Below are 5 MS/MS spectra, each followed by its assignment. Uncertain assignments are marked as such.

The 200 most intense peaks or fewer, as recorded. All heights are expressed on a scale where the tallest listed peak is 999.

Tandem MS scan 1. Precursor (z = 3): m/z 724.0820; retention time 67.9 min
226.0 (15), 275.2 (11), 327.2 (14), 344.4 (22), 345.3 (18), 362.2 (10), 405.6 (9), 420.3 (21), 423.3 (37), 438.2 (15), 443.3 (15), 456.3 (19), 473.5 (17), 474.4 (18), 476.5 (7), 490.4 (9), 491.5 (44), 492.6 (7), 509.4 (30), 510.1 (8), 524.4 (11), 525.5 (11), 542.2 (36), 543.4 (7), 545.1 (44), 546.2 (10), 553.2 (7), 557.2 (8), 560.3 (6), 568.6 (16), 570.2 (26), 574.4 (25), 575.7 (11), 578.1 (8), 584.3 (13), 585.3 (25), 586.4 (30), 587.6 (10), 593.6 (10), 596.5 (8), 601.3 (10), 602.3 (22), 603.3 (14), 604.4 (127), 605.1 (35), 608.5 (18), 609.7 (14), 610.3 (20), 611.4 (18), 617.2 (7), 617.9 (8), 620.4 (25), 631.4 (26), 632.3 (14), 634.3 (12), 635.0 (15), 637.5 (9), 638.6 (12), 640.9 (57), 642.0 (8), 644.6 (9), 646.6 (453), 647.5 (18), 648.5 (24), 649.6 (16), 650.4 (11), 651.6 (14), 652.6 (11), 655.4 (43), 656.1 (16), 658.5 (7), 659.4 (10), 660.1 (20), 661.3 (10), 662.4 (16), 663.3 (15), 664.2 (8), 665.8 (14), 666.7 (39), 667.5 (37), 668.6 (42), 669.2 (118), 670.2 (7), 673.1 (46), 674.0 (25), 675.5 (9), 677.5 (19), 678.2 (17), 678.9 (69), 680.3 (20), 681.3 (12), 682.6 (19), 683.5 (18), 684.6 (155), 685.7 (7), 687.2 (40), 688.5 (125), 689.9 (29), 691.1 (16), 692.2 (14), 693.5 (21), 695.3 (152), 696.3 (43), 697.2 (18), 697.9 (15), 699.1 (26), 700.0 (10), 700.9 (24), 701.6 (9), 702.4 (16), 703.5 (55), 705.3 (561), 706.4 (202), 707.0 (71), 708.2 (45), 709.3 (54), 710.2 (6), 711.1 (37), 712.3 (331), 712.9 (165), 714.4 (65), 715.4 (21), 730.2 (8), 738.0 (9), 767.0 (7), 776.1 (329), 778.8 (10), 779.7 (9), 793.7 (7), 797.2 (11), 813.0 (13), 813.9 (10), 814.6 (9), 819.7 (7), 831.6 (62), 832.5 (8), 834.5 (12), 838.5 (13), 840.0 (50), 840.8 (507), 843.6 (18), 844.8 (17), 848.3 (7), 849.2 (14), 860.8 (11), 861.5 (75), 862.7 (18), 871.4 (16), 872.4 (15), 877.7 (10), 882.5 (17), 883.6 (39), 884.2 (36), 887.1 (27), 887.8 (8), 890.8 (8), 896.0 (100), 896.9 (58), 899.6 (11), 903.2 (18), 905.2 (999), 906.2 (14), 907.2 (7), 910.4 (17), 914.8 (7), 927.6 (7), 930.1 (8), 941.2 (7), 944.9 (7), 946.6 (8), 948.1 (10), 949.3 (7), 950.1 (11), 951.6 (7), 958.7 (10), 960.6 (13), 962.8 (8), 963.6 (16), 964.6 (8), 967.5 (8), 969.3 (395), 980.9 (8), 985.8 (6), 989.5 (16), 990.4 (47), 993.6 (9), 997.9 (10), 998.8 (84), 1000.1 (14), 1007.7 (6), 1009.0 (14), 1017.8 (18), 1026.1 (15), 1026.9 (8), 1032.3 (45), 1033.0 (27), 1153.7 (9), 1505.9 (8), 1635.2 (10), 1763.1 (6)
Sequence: LNK[Label:13C(6)]EETIELAR[Label:13C(6)]PVLQQDR[Label:13C(6)] - moderate
Ion assignments:
y15^2	905.2
y14^2	840.8
b11-H2O^2	646.6
y13^2	776.1
b12-H2O^2 or b12-NH3^2	695.3
y10^2	604.4
y11^2	669.2
y15-H2O^2	896.0
y7	861.5
y14-H2O^2	831.6
b6-H2O	703.5
b11^2	655.4
b10^2	574.4
b5	620.4
b5-H2O	602.3
y7 13C	862.7

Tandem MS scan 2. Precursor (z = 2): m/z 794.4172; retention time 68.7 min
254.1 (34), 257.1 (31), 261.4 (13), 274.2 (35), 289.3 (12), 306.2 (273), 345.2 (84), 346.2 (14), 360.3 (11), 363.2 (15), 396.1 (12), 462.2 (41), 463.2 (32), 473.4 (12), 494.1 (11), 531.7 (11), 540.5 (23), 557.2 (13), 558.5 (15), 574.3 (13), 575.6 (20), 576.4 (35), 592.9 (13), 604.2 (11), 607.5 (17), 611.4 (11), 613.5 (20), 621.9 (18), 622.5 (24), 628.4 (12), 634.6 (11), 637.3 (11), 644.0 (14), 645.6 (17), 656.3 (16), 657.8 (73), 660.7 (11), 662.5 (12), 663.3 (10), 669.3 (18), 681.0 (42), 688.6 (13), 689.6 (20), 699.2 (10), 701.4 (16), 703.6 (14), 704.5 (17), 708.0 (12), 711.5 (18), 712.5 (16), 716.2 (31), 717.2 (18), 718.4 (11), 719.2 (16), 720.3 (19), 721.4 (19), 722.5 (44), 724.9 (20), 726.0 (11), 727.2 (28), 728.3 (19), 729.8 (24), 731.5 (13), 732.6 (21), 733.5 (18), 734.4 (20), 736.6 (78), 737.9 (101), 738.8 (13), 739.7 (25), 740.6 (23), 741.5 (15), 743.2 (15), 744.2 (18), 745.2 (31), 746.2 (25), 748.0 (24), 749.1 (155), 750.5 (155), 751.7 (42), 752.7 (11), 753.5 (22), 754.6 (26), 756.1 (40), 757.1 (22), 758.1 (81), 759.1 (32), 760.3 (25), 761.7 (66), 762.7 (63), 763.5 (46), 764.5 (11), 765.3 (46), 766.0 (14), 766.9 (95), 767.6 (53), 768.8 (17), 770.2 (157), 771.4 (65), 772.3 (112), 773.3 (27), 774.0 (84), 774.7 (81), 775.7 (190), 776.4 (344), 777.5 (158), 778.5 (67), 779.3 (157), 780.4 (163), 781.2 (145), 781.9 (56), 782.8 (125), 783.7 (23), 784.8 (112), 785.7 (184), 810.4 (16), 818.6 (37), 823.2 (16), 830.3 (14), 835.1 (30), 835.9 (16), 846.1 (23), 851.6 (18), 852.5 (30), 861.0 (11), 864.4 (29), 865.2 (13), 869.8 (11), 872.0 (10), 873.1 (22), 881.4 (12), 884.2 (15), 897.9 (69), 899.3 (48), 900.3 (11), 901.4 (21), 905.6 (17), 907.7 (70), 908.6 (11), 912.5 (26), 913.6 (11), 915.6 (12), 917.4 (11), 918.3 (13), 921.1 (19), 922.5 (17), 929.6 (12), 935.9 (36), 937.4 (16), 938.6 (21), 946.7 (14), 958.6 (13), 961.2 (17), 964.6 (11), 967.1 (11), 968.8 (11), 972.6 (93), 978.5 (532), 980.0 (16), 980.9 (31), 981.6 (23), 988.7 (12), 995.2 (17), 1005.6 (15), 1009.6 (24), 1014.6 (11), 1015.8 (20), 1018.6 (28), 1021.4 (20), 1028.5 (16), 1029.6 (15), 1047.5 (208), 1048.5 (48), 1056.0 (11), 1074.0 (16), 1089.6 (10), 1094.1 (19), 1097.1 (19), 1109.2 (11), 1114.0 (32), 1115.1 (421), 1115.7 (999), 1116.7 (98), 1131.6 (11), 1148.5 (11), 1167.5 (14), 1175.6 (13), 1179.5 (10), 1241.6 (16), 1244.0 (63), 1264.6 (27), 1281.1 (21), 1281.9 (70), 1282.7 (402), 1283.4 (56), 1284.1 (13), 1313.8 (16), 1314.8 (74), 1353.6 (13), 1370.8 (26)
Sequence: IC[Carbamidomethyl]AK[Label:13C(6)]PLETELDMR[Label:13C(6)] - weak
Ion assignments:
parent-H2O^2	785.7
y6	770.2
y12^2	737.9
b3	345.2
y11	1314.8
y6 13C	771.4
y7	899.3
b4-NH3	462.2
b7	818.6
b2	274.2
b5	576.4
y4	540.5
b8-H2O	901.4
y7 13C	900.3

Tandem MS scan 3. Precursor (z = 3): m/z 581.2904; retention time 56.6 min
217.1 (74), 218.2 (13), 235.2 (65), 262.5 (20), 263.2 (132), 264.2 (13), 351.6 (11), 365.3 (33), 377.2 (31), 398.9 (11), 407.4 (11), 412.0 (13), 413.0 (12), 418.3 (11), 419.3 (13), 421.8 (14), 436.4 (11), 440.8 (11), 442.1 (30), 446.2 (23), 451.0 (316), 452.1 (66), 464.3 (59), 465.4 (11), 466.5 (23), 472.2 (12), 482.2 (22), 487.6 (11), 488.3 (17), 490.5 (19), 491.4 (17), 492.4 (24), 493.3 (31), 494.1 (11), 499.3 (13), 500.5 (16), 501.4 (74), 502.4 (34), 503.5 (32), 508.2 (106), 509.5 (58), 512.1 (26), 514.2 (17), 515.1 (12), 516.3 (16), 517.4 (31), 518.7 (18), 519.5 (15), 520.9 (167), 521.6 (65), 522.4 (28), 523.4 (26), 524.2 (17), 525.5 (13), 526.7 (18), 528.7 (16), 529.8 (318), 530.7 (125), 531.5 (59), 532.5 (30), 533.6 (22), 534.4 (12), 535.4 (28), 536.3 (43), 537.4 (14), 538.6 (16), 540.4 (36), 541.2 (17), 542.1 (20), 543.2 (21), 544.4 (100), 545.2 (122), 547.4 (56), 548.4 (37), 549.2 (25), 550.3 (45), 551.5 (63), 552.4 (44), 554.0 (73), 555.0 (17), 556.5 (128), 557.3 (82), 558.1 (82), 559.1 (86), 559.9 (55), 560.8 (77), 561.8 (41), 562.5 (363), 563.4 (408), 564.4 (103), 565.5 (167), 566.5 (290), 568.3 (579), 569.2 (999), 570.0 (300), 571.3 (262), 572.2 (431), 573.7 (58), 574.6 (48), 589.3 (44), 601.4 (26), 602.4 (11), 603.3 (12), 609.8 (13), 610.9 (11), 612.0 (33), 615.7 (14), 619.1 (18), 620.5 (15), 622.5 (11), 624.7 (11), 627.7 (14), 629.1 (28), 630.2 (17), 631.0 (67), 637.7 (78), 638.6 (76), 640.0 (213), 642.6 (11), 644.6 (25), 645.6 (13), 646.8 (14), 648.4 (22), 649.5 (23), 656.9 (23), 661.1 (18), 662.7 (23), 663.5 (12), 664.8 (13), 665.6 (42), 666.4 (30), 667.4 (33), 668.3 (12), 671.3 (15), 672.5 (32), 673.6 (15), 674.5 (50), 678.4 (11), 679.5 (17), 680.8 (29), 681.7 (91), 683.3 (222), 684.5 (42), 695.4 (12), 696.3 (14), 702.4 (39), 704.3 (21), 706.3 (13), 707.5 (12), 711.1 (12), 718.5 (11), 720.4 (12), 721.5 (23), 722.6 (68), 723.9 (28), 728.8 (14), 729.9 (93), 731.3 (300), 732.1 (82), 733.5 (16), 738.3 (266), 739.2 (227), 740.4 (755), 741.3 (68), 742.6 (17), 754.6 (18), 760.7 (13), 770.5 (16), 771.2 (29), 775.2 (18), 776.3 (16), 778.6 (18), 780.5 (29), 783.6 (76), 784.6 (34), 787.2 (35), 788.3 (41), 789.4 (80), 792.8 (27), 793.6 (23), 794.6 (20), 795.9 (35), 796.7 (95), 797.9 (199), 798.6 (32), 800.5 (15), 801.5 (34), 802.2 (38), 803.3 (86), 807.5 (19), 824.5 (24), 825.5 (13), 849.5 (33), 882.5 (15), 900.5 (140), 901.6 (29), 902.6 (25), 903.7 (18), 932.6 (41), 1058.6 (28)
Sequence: FDNSTLGTPTTHVSMK[Label:13C(6)] - very strong
Calculated mass: 1740.8448 Da
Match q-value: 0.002
Protein's organism: Saccharomyces cerevisiae
Ion assignments:
y14^2	740.4
b11^2	568.3
y13^2	683.3
y12^2	640.0
y15^2	797.9
b2	263.2
b14^2	729.9
b3	377.2

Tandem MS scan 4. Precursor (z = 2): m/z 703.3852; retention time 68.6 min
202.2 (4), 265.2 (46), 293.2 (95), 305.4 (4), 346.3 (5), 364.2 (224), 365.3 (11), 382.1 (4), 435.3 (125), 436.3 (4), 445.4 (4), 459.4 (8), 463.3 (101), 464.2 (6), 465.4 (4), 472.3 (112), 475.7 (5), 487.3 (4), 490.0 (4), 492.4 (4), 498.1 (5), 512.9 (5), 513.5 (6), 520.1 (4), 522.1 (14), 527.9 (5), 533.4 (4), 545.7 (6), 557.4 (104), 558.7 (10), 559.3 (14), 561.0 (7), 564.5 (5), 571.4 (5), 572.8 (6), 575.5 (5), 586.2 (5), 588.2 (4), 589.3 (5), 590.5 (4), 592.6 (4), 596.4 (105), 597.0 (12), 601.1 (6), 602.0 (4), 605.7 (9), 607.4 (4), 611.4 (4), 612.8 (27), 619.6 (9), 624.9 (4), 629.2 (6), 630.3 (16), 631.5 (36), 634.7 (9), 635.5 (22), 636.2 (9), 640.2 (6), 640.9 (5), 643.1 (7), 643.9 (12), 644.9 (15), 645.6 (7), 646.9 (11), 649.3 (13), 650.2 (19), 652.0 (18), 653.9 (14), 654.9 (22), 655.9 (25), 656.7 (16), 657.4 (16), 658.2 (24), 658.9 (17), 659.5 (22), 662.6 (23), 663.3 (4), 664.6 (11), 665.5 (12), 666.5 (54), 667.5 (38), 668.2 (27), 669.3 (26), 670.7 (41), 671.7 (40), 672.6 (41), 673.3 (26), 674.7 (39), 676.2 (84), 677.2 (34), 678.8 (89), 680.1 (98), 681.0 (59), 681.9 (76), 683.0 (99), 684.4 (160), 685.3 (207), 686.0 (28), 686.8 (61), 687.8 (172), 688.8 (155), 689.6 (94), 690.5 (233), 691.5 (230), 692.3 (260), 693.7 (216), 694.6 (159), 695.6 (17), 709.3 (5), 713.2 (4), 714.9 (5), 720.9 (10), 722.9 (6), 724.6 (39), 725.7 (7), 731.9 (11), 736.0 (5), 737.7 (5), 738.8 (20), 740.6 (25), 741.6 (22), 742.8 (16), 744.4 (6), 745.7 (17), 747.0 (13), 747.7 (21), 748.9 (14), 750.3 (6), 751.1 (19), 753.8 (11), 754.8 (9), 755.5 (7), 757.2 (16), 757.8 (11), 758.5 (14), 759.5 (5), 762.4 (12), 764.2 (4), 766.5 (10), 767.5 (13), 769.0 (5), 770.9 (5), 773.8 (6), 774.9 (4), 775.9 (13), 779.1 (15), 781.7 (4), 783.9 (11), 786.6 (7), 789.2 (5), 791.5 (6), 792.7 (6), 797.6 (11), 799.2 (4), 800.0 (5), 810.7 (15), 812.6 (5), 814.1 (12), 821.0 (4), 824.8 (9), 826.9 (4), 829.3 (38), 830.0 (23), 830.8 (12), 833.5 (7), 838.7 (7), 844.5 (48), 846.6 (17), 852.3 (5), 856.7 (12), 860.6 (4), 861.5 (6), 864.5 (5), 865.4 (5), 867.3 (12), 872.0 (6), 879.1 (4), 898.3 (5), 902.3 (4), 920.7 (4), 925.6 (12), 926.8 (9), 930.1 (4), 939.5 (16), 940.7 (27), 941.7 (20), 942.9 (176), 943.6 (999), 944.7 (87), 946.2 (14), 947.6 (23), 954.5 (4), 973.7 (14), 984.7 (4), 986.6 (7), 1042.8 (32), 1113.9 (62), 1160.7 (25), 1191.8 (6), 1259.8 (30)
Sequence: YEAVPMLHNVVK[Label:13C(6)] - very strong
Calculated mass: 1404.7531 Da
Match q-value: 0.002
Protein's organism: Saccharomyces cerevisiae
Ion assignments:
y8	943.6
b3	364.2
a4	435.3
y8^2	472.3
y10^2	557.4
b4	463.3
b2	293.2
y8 13C	944.7
a2	265.2
y9	1042.8
b6-H2O	673.3
b3 13C	365.3
b4 13C	464.2

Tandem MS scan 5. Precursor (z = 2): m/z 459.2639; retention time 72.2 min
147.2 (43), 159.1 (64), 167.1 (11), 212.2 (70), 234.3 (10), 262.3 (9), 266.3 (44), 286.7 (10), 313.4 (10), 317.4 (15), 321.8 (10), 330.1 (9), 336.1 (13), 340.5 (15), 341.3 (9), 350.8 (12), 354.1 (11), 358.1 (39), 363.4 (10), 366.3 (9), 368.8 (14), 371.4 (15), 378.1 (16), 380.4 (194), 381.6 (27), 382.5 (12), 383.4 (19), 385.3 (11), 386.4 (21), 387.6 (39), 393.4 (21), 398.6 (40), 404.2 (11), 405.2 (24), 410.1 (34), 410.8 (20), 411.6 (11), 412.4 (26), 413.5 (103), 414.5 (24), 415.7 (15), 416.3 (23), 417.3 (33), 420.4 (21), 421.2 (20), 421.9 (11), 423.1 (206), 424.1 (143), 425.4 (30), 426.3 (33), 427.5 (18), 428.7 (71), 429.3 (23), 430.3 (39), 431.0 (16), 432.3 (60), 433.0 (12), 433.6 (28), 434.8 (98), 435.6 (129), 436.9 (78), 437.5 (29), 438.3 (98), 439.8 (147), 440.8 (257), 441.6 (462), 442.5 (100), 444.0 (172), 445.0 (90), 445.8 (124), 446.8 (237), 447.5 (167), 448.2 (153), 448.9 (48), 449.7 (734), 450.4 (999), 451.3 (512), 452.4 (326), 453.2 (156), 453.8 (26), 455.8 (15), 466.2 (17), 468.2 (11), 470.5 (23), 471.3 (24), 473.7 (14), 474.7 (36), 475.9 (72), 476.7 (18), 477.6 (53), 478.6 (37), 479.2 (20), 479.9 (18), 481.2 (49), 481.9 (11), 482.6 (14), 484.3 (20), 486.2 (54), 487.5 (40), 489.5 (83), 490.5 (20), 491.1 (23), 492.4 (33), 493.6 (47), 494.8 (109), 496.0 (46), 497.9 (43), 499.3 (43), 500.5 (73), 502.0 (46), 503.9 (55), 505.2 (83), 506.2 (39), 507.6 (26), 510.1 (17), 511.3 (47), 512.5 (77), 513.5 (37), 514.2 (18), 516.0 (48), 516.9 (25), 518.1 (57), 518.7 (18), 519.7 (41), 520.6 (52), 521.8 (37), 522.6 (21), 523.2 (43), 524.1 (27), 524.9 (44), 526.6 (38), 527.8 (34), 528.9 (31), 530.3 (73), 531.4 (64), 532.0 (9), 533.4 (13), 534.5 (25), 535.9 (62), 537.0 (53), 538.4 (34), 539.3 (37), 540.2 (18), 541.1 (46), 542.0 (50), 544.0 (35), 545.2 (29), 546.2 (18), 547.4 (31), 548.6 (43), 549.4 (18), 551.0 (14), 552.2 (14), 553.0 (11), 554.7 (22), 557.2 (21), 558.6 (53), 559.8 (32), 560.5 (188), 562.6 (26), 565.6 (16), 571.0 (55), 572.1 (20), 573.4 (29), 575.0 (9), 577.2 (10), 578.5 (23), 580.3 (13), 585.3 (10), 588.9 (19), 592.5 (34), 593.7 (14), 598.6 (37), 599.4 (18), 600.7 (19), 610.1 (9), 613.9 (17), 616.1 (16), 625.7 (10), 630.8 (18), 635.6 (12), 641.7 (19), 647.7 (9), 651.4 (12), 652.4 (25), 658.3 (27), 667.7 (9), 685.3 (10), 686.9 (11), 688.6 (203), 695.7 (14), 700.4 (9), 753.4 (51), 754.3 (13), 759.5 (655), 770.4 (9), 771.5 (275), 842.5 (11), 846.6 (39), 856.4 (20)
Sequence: ASAQFFLK[Label:13C(6)] - very strong
Calculated mass: 916.5114 Da
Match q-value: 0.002
Protein's organism: Saccharomyces cerevisiae
Ion assignments:
parent-H2O^2	450.4
y6	759.5
y5	688.6
y6^2	380.4
y4	560.5
y3	413.5
b5	505.2
b3-H2O	212.2
b2	159.1
y2	266.3
y7	846.6
b6	652.4
y3 13C	414.5

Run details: Species sampled: Saccharomyces cerevisiae. The protease here was trypsin. Data were collected on LTQ Orbitrap. Fragments were measured at unit resolution, so match them within 0.5 m/z.